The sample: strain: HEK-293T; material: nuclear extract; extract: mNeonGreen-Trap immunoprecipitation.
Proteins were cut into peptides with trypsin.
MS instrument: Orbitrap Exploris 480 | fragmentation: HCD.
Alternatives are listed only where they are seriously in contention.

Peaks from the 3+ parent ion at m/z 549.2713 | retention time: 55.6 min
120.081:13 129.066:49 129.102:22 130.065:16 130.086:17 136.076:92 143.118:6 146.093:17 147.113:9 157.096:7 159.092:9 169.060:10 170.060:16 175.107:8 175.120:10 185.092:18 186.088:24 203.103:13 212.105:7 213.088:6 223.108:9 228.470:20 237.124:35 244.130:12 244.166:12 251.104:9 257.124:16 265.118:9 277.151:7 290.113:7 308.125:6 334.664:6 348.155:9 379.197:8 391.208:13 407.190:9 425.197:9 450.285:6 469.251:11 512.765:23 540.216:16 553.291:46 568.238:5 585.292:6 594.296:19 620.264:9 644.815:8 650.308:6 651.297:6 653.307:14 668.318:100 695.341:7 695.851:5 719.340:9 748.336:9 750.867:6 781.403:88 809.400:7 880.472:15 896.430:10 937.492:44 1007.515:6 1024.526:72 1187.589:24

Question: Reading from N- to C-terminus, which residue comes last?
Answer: K (lysine).

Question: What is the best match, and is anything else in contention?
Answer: AGQTTYSGVIDCFRK
Estimated confidence: firm, 99%

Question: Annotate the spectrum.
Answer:
120.08  Imm-F
129.07  b2
129.10  y1-H2O
130.09  y1-NH3
136.08  Imm-Y
147.11  y1
157.10  int GV
175.11  int TT-CO
185.09  int TT-H2O
186.09  int GQ
203.10  int TT
223.11  int YS-CO
237.12  int TY-CO
244.13  int SGV
251.10  int YS
257.12  b3
265.12  int TY
277.15  y4 2+
290.11  int YSG-H2O
308.13  int YSG
334.66  y5 2+
391.21  y6 2+
407.19  int YSGV
450.29  y3
469.25  y8 2+
512.77  y9 2+
553.29  y4
585.29  y10-H2O 2+
594.30  y10 2+
644.82  y11 2+
650.31  y5-H2O
651.30  y5-NH3
668.32  y5
695.34  y12 2+
750.87  y13-NH3 2+
781.40  y6
880.47  y7
937.49  y8
1024.53  y9
1187.59  y10

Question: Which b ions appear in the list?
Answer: b2 and b3.

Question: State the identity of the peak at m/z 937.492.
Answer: What appears at m/z 937.492 is y8, namely the last 8 residues (GVIDCFRK), charge 1+.

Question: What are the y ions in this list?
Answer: y1, y3, y4, y5, y6, y7, y8, y9, y10, y11 and y12.

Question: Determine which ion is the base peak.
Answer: The signal at m/z 668.318 is annotated y5: the last 5 residues (DCFRK), charge 1+.